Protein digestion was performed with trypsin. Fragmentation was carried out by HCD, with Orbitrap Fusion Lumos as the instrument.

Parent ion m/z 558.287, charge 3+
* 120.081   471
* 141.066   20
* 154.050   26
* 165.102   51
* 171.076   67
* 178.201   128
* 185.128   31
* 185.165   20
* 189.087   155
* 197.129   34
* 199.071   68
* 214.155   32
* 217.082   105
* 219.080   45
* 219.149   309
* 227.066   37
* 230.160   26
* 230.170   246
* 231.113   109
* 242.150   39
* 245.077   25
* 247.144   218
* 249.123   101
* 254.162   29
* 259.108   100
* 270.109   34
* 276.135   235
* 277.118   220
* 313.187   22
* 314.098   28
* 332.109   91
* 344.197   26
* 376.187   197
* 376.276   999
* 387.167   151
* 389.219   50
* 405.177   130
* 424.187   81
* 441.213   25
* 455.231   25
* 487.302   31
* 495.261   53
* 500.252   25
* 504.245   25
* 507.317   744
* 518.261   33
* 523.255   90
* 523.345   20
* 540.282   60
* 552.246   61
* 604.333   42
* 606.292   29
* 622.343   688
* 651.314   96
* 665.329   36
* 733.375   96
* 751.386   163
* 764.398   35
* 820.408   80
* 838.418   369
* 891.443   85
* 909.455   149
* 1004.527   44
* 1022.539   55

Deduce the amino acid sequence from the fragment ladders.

Precursor at m/z 558.287 and 3+, hence neutral mass 1671.839 Da.

Reading the y ions from the C-terminus, with water plus a proton (19.018) as the start:
y1 376.276: +357.258 = K(+229.16)
y2 507.317: +131.041 = M
y3 622.343: +115.026 = D
y4 751.386: +129.043 = E
y5 838.418: +87.032 = S
y6 909.455: +71.037 = A
y7 1022.539: +113.084 = L/I
Difference between MH+ and the last y ion: 650.31 = an unresolved gap

The b ladder begins at 1.007 (a proton) and is read from the N-terminus:
b2 247.144: +246.137 = a gap that could be F + V
b3 376.187: +129.043 = E
b4 523.255: +147.068 = F
b5 651.314: +128.059 = Q
b6 764.398: +113.084 = L/I

What the steps support is <246.137>EFQLASEDMK(+229.16); they leave the rest open. L = Leu or Ile.

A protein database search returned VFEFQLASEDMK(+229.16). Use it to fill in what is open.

- VF: calculated 246.137, observed 246.137
The whole peptide comes to 1671.838 Da, against 1671.839 measured.

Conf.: high
Identified fragments:
376.276,y1
507.317,y2
622.343,y3
120.081,imm F
838.418,y5
219.149,a2
230.170,cleaved tag
276.135,int. FQ
277.118,int. FE
247.144,b2
376.187,b3
751.386,y4
189.087,int. SE-CO
387.167,int. EFQ-H2O
909.455,y6
405.177,int. EFQ
217.082,int. SE
249.123,int. FE-CO
259.108,int. FE-H2O
651.314,b5
733.375,y4-H2O
332.109,int. SED
523.255,b4
891.443,y6-H2O
424.187,int. FEF
820.408,y5-H2O
199.071,int. SE-H2O
552.246,int. FEFQ
1022.539,y7
495.261,a4
389.219,int. FQL
1004.527,y7-H2O
604.333,y3-H2O
242.150,int. QL
227.066,int. ED-H2O
764.398,b6
518.261,int. EFQL
214.155,int. QL-CO
185.128,int. LA
254.162,y2(2+)
314.098,int. SED-H2O
245.077,int. ED
455.231,y6(2+)
313.187,int. QLA